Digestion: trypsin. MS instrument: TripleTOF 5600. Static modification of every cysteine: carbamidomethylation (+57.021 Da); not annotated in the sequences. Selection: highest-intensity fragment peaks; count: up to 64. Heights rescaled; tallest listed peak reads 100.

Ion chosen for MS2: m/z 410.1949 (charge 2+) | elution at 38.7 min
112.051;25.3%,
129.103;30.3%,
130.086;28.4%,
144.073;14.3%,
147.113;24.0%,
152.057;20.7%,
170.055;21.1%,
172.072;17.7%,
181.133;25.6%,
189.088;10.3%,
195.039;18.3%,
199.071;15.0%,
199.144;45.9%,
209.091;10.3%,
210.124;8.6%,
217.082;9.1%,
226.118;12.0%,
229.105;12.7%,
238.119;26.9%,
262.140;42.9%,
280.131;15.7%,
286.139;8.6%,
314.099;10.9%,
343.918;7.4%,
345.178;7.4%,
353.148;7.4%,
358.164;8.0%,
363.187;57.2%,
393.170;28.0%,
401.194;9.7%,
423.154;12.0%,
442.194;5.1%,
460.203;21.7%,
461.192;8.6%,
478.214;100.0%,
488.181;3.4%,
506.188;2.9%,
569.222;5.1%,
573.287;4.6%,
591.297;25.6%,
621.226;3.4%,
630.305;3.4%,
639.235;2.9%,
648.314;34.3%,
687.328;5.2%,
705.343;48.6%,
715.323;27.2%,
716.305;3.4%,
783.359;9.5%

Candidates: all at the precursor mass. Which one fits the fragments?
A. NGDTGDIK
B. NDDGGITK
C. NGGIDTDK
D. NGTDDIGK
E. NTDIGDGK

NGGIDTDK, option C. Compare the matched b and y ions: 4 for A, 2 for B, 8 for C, 4 for D and 2 for E.

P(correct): 99%
Fragment annotation: 129.103 (y1-H2O); 130.086 (y1-NH3); 147.113 (y1); 172.072 (b2); 189.088 (int DT-CO); 199.071 (int DT-H2O); 217.082 (int DT); 262.140 (y2); 286.139 (int GID); 345.178 (y3-H2O); 363.187 (y3); 401.194 (prec-H2O++); 460.203 (y4-H2O); 461.192 (y4-NH3); 478.214 (y4); 573.287 (y5-H2O); 591.297 (y5); 630.305 (y6-H2O); 648.314 (y6); 687.328 (y7-H2O); 705.343 (y7)